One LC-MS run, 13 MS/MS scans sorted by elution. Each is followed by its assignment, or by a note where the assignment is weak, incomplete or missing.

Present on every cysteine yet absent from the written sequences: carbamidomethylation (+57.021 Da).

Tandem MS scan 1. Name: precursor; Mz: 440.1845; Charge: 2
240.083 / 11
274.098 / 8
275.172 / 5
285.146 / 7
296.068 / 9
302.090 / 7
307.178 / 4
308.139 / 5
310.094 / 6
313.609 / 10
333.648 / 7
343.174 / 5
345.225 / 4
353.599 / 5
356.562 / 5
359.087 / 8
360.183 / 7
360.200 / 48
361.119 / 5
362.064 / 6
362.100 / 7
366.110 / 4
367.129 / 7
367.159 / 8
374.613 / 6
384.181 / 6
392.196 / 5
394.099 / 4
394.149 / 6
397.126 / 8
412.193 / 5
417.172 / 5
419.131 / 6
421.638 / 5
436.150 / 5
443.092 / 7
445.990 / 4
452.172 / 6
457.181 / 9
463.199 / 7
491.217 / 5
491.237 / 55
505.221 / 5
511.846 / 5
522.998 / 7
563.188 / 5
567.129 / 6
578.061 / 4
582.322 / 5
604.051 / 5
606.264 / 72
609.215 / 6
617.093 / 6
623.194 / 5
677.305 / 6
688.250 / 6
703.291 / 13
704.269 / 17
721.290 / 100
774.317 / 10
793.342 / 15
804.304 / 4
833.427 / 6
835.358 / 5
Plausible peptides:
  SADDMQGR	0.95
Organism: Caulobacter vibrioides
Annotated peaks: 274.098 -> b3+, 343.174 -> y3-NH3+, 360.200 -> y3+, 362.100 -> internal DDM, 491.237 -> y4+, 606.264 -> y5+, 704.269 -> y6-NH3+, 721.290 -> y6+, 774.317 -> y7-H2O+

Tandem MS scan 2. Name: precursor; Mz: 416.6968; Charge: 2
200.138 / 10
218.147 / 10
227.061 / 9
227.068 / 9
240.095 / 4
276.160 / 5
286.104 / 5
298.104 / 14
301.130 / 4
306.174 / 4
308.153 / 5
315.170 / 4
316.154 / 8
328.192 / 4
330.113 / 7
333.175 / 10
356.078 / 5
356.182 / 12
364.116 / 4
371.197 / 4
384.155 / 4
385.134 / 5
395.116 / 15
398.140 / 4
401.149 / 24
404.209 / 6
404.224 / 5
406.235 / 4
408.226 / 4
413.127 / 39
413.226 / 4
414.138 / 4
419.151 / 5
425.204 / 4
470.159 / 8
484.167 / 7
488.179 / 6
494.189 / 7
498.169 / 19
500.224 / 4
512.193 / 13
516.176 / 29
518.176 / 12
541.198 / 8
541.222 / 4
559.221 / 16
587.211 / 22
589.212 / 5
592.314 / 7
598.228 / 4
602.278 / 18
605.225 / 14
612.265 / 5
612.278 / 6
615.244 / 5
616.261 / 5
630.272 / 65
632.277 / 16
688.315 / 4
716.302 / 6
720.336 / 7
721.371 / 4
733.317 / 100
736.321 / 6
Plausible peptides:
  VMS(-h2o)EADAK	0.50
  VMSE(-h2o)ADAK	0.35
Organism: Caulobacter vibrioides
Annotated peaks, assuming the first: 200.138 -> y2-H2O+, 218.147 -> y2+, 315.170 -> y3-H2O+, 316.154 -> y3-NH3+, 330.113 -> internal MS(-h2o)E, 333.175 -> y3+, 385.134 -> internal S(-h2o)EAD, 401.149 -> internal MS(-h2o)EA, 404.209 -> y4+, 500.224 -> b5+, 602.278 -> y6+, 615.244 -> b6+, 716.302 -> y7-NH3+, 733.317 -> y7+

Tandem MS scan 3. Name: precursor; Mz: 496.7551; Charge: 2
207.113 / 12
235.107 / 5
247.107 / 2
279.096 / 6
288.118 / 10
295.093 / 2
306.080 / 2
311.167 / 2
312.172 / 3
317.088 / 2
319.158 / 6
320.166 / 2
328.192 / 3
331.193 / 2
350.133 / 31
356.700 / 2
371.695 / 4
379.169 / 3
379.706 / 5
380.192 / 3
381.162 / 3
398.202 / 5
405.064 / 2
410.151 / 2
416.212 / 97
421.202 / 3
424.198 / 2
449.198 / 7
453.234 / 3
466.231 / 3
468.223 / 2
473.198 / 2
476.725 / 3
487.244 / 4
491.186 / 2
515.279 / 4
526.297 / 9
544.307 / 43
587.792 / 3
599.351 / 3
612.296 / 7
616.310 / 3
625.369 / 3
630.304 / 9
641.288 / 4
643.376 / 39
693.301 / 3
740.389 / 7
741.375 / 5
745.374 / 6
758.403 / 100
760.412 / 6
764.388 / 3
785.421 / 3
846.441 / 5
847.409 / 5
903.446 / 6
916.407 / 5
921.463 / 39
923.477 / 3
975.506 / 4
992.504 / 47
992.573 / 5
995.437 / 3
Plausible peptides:
  AYDVKPGDK	0.99
Organism: Caulobacter vibrioides
Annotated peaks: 207.113 -> a2+, 235.107 -> b2+, 279.096 -> internal YD, 319.158 -> y3+, 350.133 -> b3+, 379.706 -> y7++, 398.202 -> y4-H2O+, 416.212 -> y4+, 449.198 -> b4+, 526.297 -> y5-H2O+, 544.307 -> y5+, 625.369 -> y6-H2O+, 643.376 -> y6+, 740.389 -> y7-H2O+, 741.375 -> y7-NH3+, 758.403 -> y7+, 903.446 -> y8-H2O+, 921.463 -> y8+, 992.504 -> precursor+

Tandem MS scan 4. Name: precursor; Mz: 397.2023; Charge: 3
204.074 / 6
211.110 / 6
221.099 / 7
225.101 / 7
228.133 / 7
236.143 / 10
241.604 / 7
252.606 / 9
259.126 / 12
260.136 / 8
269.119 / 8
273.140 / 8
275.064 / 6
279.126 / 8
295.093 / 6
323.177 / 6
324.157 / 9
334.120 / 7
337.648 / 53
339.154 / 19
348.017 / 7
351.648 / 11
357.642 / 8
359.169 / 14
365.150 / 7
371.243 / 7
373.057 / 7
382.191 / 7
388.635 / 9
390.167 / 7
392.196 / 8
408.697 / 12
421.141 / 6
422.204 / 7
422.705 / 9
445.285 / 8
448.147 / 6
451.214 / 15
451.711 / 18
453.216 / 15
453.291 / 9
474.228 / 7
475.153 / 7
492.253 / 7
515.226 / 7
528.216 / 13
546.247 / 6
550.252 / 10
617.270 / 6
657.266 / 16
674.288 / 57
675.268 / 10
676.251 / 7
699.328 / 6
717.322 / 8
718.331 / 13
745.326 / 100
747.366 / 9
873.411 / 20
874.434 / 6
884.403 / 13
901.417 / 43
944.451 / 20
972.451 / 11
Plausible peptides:
  QD(-h2o)RYEAVGAAK	0.80
  something else	0.20
Annotated peaks: 228.133 -> internal AVG, 323.177 -> y7++, 337.648 -> b5++, 365.150 -> b3-NH3+, 382.191 -> b3+, 422.705 -> b7++, 445.285 -> y5+, 451.214 -> b8++, 528.216 -> b4-NH3+, 657.266 -> b5-NH3+, 674.288 -> b5+, 745.326 -> b6+, 884.403 -> b8-NH3+, 901.417 -> b8+, 972.451 -> b9+

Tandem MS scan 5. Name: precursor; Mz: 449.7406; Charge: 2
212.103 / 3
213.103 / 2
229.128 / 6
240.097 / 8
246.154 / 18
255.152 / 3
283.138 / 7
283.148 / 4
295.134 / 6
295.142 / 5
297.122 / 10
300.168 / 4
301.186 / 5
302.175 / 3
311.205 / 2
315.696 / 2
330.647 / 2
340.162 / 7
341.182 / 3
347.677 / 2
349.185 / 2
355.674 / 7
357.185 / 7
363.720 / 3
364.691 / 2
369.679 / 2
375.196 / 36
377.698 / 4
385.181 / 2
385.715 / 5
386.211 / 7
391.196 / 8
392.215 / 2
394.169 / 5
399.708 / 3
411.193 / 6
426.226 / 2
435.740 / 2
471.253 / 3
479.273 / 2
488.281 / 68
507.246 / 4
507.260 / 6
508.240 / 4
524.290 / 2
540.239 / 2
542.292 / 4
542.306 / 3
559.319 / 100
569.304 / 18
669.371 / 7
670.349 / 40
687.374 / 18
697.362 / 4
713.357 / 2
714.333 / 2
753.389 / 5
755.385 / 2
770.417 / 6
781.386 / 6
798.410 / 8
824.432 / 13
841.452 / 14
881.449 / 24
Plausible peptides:
  GAT(-h2o)QAIEAR	0.90
Organism: Caulobacter vibrioides
Annotated peaks: 212.103 -> b3+, 229.128 -> y2-NH3+, 246.154 -> y2+, 283.138 -> internal AT(-h2o)Q, 340.162 -> b4+, 357.185 -> y3-H2O+, 375.196 -> y3+, 385.715 -> y7++, 394.169 -> b5-NH3+, 411.193 -> b5+, 471.253 -> y4-NH3+, 488.281 -> y4+, 507.260 -> b6-NH3+, 524.290 -> b6+, 542.292 -> y5-NH3+, 559.319 -> y5+, 669.371 -> y6-H2O+, 670.349 -> y6-NH3+, 687.374 -> y6+, 753.389 -> y7-NH3+, 770.417 -> y7+, 824.432 -> y8-NH3+, 841.452 -> y8+

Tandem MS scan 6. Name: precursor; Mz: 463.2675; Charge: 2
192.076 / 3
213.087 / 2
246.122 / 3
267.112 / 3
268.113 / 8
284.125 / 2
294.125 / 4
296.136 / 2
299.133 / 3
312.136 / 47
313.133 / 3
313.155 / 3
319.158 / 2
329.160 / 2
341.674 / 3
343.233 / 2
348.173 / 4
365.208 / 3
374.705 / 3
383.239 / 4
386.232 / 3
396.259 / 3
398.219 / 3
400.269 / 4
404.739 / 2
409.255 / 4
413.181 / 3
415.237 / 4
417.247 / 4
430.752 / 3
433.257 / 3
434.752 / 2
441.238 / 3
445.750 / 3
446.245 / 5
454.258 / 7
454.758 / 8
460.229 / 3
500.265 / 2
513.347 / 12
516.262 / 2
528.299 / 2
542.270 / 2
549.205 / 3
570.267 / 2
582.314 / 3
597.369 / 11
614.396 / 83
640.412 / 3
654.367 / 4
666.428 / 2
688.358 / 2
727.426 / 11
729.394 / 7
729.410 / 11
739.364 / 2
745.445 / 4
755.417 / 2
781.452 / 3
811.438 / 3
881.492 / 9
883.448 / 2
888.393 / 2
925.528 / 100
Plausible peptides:
  T(-h2o)PMTLKPR	0.80
  something else	0.20
Annotated peaks: 294.125 -> b3-H2O+, 312.136 -> b3+, 343.233 -> internal TLK, 383.239 -> y3-NH3+, 400.269 -> y3+, 413.181 -> b4+, 454.258 -> precursor-H2O++, 454.758 -> precursor-NH3++, 513.347 -> y4+, 597.369 -> y5-NH3+, 614.396 -> y5+, 654.367 -> b6+, 727.426 -> y6-H2O+, 745.445 -> y6+, 925.528 -> precursor+

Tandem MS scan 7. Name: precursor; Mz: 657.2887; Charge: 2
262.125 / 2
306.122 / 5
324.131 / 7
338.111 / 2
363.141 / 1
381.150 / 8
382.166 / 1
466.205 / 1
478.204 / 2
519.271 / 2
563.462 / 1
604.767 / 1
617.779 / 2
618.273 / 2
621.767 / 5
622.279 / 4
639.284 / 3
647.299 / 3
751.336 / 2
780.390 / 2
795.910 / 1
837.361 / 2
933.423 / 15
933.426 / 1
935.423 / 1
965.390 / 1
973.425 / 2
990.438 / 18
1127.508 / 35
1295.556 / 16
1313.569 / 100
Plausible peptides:
  ADHGPSAN(-nh3)GMAFR	0.35
  something else	0.65
Annotated peaks: 306.122 -> b3-H2O+, 324.131 -> b3+, 363.141 -> b4-H2O+, 381.150 -> b4+, 478.204 -> b5+, 618.273 -> b7-H2O+, 621.767 -> y12++, 933.426 -> y9+, 973.425 -> y10-NH3+, 990.438 -> y10+, 1127.508 -> y11+, 1313.569 -> precursor+

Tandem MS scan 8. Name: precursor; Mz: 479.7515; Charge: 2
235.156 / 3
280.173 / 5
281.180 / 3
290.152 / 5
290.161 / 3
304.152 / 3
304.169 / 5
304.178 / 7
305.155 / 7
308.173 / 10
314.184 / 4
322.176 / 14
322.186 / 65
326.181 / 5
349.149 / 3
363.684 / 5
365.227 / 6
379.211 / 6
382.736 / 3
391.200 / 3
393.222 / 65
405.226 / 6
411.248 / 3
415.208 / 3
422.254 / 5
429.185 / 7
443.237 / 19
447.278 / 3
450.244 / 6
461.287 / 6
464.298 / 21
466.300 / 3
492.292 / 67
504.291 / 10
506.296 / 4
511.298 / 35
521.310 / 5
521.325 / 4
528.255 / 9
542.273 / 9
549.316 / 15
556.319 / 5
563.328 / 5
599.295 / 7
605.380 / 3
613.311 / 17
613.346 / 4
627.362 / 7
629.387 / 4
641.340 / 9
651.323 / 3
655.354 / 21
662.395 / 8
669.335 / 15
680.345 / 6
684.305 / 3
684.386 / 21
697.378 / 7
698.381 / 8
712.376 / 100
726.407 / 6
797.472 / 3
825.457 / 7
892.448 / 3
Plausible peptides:
  ALHAVYGLD	0.99
Organism: Caulobacter vibrioides
Annotated peaks: 304.152 -> y3+, 304.178 -> b3-H2O+, 308.173 -> internal HAV, 322.186 -> b3+, 365.227 -> a4+, 391.200 -> internal AVYG, 393.222 -> b4+, 464.298 -> a5+, 492.292 -> b5+, 627.362 -> a6+, 655.354 -> b6+, 712.376 -> b7+, 825.457 -> b8+

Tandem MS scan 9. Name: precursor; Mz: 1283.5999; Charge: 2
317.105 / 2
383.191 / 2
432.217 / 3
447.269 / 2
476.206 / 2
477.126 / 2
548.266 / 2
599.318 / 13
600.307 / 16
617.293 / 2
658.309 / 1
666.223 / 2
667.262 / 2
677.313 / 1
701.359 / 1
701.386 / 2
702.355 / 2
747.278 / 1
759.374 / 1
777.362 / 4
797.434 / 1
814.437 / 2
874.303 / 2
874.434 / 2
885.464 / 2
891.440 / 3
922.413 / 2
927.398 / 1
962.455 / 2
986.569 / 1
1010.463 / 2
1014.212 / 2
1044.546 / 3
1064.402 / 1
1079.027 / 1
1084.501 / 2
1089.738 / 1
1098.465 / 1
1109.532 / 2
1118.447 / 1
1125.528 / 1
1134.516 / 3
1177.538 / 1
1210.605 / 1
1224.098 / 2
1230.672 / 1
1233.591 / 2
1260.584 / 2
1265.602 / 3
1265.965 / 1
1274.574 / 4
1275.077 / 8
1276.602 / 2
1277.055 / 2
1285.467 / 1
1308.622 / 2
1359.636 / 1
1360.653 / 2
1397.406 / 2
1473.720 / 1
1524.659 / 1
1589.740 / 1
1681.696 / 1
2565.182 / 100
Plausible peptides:
  DLATFQTNSDGGVGCGTALTPAGQ(deam)AR	0.85
  something else	0.15
Organism: Caulobacter vibrioides
Annotated peaks: 383.191 -> b4-H2O+, 432.217 -> y4+, 548.266 -> b5+, 600.307 -> y6+, 658.309 -> b6-H2O+, 701.359 -> y7+, 759.374 -> b7-H2O+, 777.362 -> b7+, 814.437 -> y8+, 885.464 -> y9+, 1260.584 -> y13+, 1274.574 -> precursor-H2O++, 1275.077 -> precursor-NH3++, 1359.636 -> y14+, 1473.720 -> y16+, 1681.696 -> b17+

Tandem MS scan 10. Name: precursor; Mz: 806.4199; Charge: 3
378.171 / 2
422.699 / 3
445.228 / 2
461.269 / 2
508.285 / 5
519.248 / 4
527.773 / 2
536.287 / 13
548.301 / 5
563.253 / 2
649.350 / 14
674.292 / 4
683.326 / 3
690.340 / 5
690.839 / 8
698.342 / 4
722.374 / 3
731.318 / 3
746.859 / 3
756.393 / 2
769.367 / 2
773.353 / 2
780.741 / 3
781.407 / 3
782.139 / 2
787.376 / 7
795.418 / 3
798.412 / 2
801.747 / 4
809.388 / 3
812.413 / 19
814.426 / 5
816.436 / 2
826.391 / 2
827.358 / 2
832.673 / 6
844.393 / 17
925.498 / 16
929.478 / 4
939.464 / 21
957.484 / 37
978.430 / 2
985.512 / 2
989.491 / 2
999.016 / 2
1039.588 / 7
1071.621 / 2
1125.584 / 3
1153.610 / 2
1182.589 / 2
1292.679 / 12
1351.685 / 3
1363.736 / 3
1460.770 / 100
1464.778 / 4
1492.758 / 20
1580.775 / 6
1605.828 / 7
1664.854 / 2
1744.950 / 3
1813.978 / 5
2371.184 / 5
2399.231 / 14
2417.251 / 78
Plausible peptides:
  EKNCAALGIPAGT(-h2o)NIIYTSSVAGK	0.85
  something else	0.15
Organism: Caulobacter vibrioides
Annotated peaks: 422.699 -> b8++, 461.269 -> y5+, 519.248 -> b10-NH3++, 527.773 -> b10++, 548.301 -> y6+, 649.350 -> y7+, 674.292 -> b6+, 690.340 -> b14++, 690.839 -> b14++ 13C, 722.374 -> y15-NH3++, 769.367 -> b7-H2O+, 787.376 -> b7+, 812.413 -> y8+, 826.391 -> b8-H2O+, 827.358 -> b8-NH3+, 844.393 -> b8+, 925.498 -> y9+, 939.464 -> b9-H2O+, 957.484 -> b9+, 1125.584 -> b11+, 1182.589 -> b12+, 1292.679 -> y13+, 1363.736 -> y14+, 1460.770 -> y15+, 1492.758 -> b15+, 1605.828 -> b16+, 2417.251 -> precursor+

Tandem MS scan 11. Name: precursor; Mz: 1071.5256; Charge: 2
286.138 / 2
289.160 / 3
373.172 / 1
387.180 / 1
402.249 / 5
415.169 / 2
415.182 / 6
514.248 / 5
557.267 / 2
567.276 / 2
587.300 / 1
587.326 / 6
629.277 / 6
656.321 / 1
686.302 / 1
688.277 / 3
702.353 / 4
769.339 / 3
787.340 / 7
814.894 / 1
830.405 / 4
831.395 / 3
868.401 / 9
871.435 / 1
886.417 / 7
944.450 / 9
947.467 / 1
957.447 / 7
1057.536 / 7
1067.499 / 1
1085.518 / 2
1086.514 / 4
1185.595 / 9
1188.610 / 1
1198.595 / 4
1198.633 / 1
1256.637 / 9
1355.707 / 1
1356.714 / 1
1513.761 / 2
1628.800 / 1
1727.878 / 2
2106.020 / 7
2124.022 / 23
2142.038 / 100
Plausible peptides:
  DGLEVDGTVAQINQDGQLNR	0.99
Organism: Caulobacter vibrioides
Annotated peaks: 286.138 -> b3+, 289.160 -> y2+, 373.172 -> internal VDGT, 402.249 -> y3+, 415.182 -> b4+, 514.248 -> b5+, 587.326 -> y5+, 629.277 -> b6+, 686.302 -> b7+, 702.353 -> y6+, 769.339 -> b8-H2O+, 787.340 -> b8+, 814.894 -> y15++, 830.405 -> y7+, 868.401 -> b9-H2O+, 886.417 -> b9+, 944.450 -> y8+, 957.447 -> b10+, 1057.536 -> y9+, 1067.499 -> b11-H2O+, 1085.518 -> b11+, 1185.595 -> y10+, 1198.595 -> b12+, 1256.637 -> y11+, 1355.707 -> y12+, 1356.714 -> y12+ 13C, 1513.761 -> y14+, 1628.800 -> y15+, 1727.878 -> y16+, 2142.038 -> precursor+

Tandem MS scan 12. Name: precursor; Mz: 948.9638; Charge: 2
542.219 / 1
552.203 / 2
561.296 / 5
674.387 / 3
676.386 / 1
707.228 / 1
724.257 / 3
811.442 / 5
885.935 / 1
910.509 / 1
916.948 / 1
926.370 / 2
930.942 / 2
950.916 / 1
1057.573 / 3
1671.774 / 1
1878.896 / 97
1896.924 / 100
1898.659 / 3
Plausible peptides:
  QPDNGGGDVFVHISAVER	0.90
Organism: Caulobacter vibrioides
Annotated peaks: 552.203 -> b6-NH3+, 561.296 -> y5+, 674.387 -> y6+, 724.257 -> b8-NH3+, 811.442 -> y7+, 910.509 -> y8+, 1057.573 -> y9+, 1896.924 -> precursor+

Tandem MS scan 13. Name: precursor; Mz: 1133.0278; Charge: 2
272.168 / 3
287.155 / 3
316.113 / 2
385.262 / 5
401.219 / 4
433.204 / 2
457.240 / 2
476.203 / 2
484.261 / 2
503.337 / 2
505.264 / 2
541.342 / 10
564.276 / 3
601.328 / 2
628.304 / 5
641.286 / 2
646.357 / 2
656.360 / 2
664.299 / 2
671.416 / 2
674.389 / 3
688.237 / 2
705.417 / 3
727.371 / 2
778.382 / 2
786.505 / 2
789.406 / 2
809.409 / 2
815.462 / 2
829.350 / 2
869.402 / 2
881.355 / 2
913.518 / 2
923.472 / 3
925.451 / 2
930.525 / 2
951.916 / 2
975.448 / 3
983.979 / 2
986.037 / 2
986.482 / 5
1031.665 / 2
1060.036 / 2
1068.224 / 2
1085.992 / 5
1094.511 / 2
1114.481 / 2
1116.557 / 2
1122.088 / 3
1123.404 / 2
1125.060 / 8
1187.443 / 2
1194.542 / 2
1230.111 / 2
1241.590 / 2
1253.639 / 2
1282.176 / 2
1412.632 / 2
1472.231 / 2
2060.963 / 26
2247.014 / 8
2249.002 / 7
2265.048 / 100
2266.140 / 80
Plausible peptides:
  GFPVYSDDMTYN(deam)GLYGVLPR	0.55
  something else	0.45
Annotated peaks: 272.168 -> y2+, 385.262 -> y3+, 401.219 -> b4+, 541.342 -> y5+, 564.276 -> b5+, 881.355 -> b8+, 1253.639 -> y11+, 2060.963 -> y18+, 2265.048 -> precursor+

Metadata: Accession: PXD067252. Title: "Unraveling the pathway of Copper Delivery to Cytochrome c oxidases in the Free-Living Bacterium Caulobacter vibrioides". The sample originates from Caulobacter vibrioides NA1000. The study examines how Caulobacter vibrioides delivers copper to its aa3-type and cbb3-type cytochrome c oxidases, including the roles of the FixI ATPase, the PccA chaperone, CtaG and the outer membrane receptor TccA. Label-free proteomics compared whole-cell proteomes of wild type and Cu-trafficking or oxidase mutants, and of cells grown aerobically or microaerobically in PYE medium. The sample: strain: NA1000; material: whole cells. For digestion, trypsin was used. The instrument in this experiment was timsTOF Pro.